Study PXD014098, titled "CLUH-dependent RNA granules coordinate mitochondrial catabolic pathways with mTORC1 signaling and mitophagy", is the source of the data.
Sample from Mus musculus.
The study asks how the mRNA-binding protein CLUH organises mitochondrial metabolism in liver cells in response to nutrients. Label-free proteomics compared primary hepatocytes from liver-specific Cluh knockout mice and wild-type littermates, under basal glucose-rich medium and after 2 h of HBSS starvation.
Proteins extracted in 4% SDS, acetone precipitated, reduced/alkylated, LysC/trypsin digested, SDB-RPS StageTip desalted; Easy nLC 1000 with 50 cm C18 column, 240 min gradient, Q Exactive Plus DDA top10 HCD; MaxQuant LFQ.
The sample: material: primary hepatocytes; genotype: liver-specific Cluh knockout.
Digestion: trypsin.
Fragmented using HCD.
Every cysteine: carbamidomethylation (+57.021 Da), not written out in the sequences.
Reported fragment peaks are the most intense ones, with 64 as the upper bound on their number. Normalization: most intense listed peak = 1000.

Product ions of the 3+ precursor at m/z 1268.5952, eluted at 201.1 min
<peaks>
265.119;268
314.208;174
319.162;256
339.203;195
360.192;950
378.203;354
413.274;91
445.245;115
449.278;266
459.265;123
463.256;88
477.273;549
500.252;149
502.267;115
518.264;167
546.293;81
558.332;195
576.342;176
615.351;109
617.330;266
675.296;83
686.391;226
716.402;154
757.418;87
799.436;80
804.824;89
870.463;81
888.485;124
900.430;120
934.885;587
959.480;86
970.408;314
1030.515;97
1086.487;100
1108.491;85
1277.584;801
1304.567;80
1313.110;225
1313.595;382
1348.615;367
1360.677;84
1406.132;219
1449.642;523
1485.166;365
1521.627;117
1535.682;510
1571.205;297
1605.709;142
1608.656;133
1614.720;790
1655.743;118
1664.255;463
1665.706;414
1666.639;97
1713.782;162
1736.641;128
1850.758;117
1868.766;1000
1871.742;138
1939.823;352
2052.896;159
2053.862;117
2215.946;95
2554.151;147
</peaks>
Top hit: YTIVVSATASDAAPLQYLAPYSGCSMGEYFRDN[+0.9840]GK (confidence 0.90)
Chemical formula: C168H251N41O56S2 | Cleavages seen: 22 of 34 | From protein: ATP synthase F(1) complex subunit alpha, mitochondrial (Atp5f1a, Q03265) | Taxon: Mus musculus | Residues the ladder does not order: Y1-T2, P14-Q16, P20-Y21, G23-C24, S25-M26, G27-E28, Y29-D32, N33-K35
Explained peaks: 319.162 (y3); 900.430 (y7); 1086.487 (y9); 1304.567 (y11); 1521.627 (y13); 1608.656 (y14); 804.824 (y14²⁺); 1868.766 (y16); 934.885 (y16²⁺); 1939.823 (y17); 970.408 (y17²⁺); 2052.896 (y18); 2215.946 (y19); 1108.491 (y19²⁺); 2554.151 (y22); 1277.584 (y22²⁺); 1313.110 (y23²⁺); 1348.615 (y24²⁺); 1406.132 (y25²⁺); 1449.642 (y26²⁺); 1485.166 (y27²⁺); 1535.682 (y28²⁺); 1571.205 (y29²⁺); 1614.720 (y30²⁺); 1664.255 (y31²⁺); 1713.782 (y32²⁺); 265.119 (b2); 378.203 (b3); 477.273 (b4); 576.342 (b5); 1850.758 (y16-H2O); 1605.709 (y30-H2O²⁺); 1655.743 (y31-NH3²⁺); 360.192 (b3-H2O); 459.265 (b4-H2O); 558.332 (b5-H2O); 716.402 (b7-H2O); 888.485 (b9-H2O); 449.278 (a4); 314.208 (int. TIV); 339.203 (int. PLQ); 445.245 (int. YLAP); 502.267 (int. PLQY); 615.351 (int. PLQYL); 686.391 (int. PLQYLA)